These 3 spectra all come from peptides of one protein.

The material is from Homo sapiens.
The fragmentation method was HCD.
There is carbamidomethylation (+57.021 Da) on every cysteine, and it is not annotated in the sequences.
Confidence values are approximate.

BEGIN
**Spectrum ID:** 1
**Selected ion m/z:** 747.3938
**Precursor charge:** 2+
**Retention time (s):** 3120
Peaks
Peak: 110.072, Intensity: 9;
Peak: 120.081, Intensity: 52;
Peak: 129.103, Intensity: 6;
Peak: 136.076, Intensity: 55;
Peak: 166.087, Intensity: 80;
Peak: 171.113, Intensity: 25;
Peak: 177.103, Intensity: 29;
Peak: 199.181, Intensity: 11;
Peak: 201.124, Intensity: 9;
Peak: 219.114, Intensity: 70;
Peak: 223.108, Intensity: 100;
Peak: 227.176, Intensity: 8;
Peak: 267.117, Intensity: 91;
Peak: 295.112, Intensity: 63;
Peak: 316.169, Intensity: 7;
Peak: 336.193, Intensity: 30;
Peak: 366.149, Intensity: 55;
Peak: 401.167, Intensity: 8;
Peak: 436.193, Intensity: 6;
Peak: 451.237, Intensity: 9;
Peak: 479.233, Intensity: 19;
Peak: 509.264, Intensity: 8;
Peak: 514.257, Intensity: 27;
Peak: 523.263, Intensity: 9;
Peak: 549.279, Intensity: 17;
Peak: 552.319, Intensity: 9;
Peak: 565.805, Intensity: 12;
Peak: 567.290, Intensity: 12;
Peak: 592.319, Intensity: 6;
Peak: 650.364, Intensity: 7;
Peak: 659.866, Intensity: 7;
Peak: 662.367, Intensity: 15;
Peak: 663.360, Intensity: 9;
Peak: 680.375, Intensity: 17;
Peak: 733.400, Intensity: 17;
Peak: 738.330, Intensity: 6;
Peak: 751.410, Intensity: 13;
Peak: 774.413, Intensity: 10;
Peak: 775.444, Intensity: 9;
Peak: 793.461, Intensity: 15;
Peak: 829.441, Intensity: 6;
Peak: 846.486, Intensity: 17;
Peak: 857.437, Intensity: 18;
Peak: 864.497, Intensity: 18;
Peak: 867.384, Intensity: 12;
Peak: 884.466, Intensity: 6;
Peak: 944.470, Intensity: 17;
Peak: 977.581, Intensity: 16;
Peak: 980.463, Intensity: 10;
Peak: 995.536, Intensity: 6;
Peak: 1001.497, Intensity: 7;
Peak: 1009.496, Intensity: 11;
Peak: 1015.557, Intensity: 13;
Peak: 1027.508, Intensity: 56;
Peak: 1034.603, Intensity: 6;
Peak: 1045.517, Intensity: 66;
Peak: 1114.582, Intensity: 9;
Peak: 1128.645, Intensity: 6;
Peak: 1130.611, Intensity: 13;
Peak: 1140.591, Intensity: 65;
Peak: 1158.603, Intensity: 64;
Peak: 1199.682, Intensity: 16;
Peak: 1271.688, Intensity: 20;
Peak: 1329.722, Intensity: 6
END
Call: YMALIQHSTIIGF
Confidence in the match: near certain
Competing matches: none found
Ions assigned:
- 110.072: immonium H
- 120.081: immonium F
- 136.076: immonium Y
- 166.087: y1
- 171.113: IG internal
- 199.181: LI-CO internal
- 223.108: y2
- 227.176: LI internal
- 267.117: a2
- 295.112: b2
- 316.169: MAL internal
- 336.193: y3
- 366.149: b3
- 451.237: a4
- 479.233: b4
- 514.257: b9-H2O 2+
- 523.263: b9 2+
- 592.319: b5
- 774.413: y7
- 829.441: a7
- 857.437: b7
- 884.466: y8-H2O
- 944.470: b8
- 1015.557: y9
- 1027.508: b9-H2O
- 1045.517: b9
- 1128.645: y10
- 1130.611: a10
- 1140.591: b10-H2O
- 1158.603: b10
- 1199.682: y11
- 1271.688: b11

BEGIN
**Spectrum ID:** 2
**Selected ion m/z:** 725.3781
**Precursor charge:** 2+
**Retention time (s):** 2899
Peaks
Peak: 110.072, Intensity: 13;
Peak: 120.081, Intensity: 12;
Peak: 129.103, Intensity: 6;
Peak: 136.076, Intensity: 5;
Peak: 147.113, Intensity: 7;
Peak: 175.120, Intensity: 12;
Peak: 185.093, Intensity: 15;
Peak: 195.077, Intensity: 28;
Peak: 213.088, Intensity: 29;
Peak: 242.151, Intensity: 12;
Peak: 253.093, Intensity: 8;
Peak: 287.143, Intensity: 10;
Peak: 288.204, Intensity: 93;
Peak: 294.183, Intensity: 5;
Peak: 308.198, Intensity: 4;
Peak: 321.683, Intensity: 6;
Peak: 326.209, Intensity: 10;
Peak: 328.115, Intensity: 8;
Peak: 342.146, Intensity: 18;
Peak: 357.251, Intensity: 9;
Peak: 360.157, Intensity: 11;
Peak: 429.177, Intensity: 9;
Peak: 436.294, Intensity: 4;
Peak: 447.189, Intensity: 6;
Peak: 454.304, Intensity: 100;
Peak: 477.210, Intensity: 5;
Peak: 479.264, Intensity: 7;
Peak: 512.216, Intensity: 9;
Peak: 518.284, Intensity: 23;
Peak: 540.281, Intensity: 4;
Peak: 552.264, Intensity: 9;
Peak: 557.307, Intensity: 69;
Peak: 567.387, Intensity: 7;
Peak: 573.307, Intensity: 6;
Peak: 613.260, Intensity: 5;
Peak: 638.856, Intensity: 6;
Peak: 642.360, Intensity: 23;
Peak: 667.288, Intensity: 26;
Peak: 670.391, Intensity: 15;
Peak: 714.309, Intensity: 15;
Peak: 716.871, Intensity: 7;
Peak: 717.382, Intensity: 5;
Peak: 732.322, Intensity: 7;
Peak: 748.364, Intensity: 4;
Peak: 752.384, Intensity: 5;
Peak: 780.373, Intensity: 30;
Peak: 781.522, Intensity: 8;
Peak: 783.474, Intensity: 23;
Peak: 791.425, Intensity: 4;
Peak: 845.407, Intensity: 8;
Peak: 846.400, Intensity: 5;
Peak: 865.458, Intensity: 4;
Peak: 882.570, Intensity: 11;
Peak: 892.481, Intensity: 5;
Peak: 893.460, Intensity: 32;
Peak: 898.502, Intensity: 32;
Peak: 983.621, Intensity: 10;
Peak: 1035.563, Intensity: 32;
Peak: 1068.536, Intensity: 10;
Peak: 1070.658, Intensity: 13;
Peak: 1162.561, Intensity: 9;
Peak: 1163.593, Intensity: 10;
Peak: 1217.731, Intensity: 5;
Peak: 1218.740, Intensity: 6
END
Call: [Acetyl]-MLQHDLIPGDLR
Confidence in the match: near certain
Competing matches: none found
Ions assigned:
- 110.072: immonium H
- 175.120: y1
- 242.151: LQ internal
- 253.093: HD internal
- 287.143: b2
- 288.204: y2
- 479.264: HDLI internal
- 518.284: y9 2+
- 540.281: y5-NH3
- 552.264: b4
- 557.307: y5
- 573.307: y10-H2O 2+
- 638.856: y11 2+
- 667.288: b5
- 670.391: y6
- 716.871: parent-NH3 2+
- 752.384: a6
- 780.373: b6
- 783.474: y7
- 865.458: a7
- 893.460: b7
- 898.502: y8
- 1035.563: y9
- 1162.561: b10

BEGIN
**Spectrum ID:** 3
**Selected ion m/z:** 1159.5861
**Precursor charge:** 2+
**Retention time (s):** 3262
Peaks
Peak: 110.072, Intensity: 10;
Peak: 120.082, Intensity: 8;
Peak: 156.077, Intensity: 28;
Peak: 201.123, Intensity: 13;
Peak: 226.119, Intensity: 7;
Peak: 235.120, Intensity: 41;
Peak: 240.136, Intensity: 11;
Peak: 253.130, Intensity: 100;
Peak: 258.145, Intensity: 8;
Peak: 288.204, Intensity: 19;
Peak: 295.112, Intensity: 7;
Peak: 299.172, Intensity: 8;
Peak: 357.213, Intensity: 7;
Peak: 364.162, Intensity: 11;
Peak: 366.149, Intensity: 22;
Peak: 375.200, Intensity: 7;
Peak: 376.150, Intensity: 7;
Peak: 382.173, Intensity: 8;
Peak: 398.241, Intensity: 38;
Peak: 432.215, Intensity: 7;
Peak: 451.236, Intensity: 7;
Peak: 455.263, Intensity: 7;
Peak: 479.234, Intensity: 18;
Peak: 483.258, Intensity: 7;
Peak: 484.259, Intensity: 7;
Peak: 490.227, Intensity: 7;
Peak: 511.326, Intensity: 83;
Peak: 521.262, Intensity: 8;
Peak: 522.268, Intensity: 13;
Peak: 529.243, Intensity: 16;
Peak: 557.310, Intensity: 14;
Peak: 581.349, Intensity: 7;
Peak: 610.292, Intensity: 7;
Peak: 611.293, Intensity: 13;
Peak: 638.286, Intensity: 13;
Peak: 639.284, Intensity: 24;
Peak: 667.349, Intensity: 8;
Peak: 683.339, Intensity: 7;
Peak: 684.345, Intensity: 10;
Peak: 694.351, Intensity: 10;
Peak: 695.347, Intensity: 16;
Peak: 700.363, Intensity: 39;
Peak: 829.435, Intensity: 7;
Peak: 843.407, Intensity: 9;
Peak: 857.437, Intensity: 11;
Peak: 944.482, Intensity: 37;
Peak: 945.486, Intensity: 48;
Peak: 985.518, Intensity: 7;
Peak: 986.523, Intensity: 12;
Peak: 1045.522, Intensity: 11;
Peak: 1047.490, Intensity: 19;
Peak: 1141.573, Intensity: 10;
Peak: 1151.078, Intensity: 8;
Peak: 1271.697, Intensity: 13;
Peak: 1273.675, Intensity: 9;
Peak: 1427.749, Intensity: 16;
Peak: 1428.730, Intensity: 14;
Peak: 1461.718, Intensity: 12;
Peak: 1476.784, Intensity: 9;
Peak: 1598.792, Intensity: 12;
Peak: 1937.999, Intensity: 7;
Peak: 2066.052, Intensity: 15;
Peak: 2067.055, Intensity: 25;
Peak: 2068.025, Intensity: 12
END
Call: YMALIQHSTIIGFSQVFEPH
Confidence in the match: near certain
Competing matches: none found
Ions assigned:
- 110.072: immonium H
- 120.082: immonium F
- 156.077: y1
- 235.120: y2-H2O
- 253.130: y2
- 295.112: b2
- 364.162: y3-H2O
- 366.149: b3
- 382.173: y3
- 451.236: a4
- 479.234: b4
- 529.243: y4
- 843.407: y7
- 857.437: b7
- 1045.522: b9
- 1047.490: y9
- 1141.573: b10-NH3
- 1151.078: parent-NH3 2+
- 1271.697: b11
- 1273.675: y11
- 1598.792: y14
- 2066.052: b18
- 2067.055: b18 iso1

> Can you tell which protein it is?
Interleukin-17 receptor B (IL17RB, Q9NRM6).

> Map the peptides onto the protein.
MLQHDLIPGDLR (35-46), YMALIQHSTIIGF (207-219), YMALIQHSTIIGFSQVFEPH (207-226).

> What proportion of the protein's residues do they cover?
32 out of 502 residues (6%).